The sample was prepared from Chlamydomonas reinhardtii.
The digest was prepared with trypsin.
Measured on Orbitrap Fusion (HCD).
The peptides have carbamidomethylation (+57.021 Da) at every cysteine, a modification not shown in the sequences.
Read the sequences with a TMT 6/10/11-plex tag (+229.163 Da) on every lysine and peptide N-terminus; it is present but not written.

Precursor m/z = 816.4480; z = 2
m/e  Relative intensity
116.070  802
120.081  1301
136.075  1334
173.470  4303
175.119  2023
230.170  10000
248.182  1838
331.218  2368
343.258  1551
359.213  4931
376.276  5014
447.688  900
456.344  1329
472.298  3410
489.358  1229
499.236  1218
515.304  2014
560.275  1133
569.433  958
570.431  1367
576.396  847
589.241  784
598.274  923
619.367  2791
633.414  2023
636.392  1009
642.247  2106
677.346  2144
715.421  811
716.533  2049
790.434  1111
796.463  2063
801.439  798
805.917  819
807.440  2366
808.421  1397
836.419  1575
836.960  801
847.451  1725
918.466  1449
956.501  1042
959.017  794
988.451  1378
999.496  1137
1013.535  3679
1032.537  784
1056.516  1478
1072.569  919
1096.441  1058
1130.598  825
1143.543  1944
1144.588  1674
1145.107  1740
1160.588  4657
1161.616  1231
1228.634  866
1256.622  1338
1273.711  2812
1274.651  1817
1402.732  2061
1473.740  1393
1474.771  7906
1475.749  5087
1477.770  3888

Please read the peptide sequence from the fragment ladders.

Taking the precursor at m/z 816.4480 with its charge of 2+, we get a neutral mass of 1630.881 Da.

y ions read from the C-terminal end; the starting point is water plus a proton (19.018):
y1 376.276: +357.258 = K(+229.16)
y2 489.358: +113.082 = L/I
y3 576.396: +87.038 = S
y4 633.414: +57.018 = G
y5 796.463: +163.049 = Y
y6 956.501: +160.038 = C(+57.02)
y7 1013.535: +57.034 = G
y8 1160.588: +147.053 = F
End of the y ladder to MH+: 471.30 = a gap (could be E + L/I, after taking off the terminal +229.16, in either order)

Take a proton (1.007) as the start and read the b series from the N-terminus:
b1 359.213: +358.206 = E with the terminal +229.16
b2 472.298: +113.085 = L/I
b3 619.367: +147.069 = F
b5 836.419: +217.052 = a gap (could be C(+57.02) + G, in either order)
b6 999.496: +163.077 = Y
b7 1056.516: +57.020 = G
b8 1143.543: +87.027 = S
b9 1256.622: +113.079 = L/I
Between the last b ion and the whole peptide (MH+ - H2O): 357.26 = K(+229.16)

Calculated mass 1630.879 Da; matched peptide EIFGCYGSLK. Telling L from I takes more than these masses.

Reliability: 99%
Identified fragments: 230.170: whole tag | 376.276: y1 | 359.213: b1 | 1160.588: y8 | 1013.535: y7 | 472.298: b2 | 619.367: b3 | 331.218: a1 | 807.440: parent-H2O++ | 796.463: y5 | 633.414: y4 | 1143.543: b8 | 836.419: b5 | 1056.516: b7 | 808.421: a5 | 1256.622: b9 | 136.075: immonium Y | 120.081: immonium F | 489.358: y2 | 999.496: b6 | 956.501: y6 | 1228.634: a9 | 576.396: y3